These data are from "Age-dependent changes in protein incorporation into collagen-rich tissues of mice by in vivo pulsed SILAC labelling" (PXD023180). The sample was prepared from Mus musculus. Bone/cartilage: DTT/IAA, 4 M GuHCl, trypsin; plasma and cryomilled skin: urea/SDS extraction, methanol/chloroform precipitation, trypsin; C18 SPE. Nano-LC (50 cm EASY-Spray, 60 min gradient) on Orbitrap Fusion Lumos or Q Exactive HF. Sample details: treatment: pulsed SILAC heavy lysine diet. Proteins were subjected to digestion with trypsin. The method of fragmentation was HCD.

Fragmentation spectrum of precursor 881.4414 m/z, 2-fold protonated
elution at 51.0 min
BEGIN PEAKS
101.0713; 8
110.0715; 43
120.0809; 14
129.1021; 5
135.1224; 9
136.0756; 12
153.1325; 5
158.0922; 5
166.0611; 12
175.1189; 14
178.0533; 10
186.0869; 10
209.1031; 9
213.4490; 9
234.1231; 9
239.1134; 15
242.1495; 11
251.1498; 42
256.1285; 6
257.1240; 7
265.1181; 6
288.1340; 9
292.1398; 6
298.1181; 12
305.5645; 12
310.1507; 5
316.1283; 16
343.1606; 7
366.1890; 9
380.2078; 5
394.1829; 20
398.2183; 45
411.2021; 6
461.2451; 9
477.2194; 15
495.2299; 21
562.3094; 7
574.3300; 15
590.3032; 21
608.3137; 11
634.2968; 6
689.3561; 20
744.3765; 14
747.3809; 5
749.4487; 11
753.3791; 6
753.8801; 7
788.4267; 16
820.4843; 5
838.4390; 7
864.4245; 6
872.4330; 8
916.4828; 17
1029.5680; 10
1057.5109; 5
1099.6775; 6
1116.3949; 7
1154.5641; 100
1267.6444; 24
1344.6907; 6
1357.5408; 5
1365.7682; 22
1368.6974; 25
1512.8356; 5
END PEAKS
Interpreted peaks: y(1) +R 175.1189, y(5) 634.2968, y(6) +L 747.3809, y(8) +YF 1057.5109, y(9) +P 1154.5641, y(10) +L 1267.6444, y(11) +T 1368.6974, y(12)++ +H 753.3791, b(2) +NA 186.0869, b(3) +A 257.1240, b(4) +H 394.1829, b(5) +T 495.2299, b(6) +L 608.3137, y(12)-H2O++ 744.3765, b(3)-H2O 239.1134, b(5)-H2O 477.2194, b(6)-H2O 590.3032, a(2) 158.0922, a(4) 366.1890, p-H2O++ 872.4330, internal-AH 209.1031, internal-AHT-H2O 292.1398, internal-AHT 310.1507, immonium H 110.0715, immonium F 120.0809, immonium Y 136.0756, y(12)++ isotope 753.8801
Best candidate: NAAHTLPYFLGC(cam)LER
Assignment confidence: high
Competing matches: none
Theoretical neutral mass: 1760.8668 Da
Precursor mass error: +0.8 ppm
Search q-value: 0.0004
Source protein: Procollagen galactosyltransferase 2 (Colgalt2, Q6NVG7)
Position in protein: 62-76
Organism: Mus musculus
Measured neutral mass: 1760.868 Da